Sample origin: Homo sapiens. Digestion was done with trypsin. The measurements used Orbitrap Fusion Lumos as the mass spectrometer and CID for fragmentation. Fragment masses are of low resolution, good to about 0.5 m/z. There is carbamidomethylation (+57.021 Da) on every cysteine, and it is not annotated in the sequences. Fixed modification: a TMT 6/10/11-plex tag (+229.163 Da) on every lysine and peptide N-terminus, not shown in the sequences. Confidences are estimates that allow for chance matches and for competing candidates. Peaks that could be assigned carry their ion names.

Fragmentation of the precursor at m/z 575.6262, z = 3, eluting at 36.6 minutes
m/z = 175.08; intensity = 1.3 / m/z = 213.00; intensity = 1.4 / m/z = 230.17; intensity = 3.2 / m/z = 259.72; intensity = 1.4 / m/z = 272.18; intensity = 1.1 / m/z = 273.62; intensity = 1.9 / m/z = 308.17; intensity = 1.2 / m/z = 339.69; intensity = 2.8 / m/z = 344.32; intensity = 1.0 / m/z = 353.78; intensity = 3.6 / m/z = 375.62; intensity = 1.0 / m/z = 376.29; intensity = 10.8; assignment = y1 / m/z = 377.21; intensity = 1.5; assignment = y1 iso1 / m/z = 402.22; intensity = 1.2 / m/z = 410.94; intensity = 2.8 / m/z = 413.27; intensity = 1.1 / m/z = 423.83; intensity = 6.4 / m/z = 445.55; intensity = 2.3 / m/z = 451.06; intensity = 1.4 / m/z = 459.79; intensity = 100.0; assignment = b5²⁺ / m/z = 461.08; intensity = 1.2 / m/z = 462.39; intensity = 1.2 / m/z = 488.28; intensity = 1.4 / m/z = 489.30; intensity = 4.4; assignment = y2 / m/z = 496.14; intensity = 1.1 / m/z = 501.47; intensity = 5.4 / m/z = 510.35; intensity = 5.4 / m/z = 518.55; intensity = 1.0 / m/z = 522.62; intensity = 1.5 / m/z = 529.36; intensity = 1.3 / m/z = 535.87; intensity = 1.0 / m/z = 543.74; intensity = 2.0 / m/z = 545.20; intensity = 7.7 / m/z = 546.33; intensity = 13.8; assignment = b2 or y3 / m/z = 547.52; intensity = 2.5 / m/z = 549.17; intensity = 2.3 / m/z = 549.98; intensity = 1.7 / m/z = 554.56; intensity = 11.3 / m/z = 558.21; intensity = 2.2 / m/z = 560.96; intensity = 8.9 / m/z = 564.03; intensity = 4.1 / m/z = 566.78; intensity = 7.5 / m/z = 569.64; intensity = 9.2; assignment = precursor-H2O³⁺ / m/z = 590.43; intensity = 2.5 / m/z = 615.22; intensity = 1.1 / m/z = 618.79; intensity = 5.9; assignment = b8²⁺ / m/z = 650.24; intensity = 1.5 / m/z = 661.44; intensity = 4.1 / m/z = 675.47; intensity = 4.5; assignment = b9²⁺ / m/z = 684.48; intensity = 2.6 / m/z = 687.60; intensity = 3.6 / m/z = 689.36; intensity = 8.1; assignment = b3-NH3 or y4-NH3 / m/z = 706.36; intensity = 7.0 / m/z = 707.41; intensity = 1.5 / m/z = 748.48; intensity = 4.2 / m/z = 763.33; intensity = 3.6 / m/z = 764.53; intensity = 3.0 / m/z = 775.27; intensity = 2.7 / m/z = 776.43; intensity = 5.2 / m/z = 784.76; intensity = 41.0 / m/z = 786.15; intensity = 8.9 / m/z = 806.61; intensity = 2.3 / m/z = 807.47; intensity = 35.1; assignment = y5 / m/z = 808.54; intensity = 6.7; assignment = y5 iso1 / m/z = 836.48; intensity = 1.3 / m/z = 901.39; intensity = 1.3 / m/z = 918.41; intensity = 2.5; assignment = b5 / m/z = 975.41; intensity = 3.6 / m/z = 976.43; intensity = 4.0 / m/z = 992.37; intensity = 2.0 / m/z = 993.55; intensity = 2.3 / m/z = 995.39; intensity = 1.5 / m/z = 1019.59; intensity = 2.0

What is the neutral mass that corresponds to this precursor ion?
1723.857 Da, obtained as 3 × (m/z − 1.00728).

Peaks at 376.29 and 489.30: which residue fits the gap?
The gap equals 113.01 and corresponds to leucine or isoleucine (L/I), which has a residue mass of 113.08.

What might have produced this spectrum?
RCCPDTCGIK
Certainty: 99%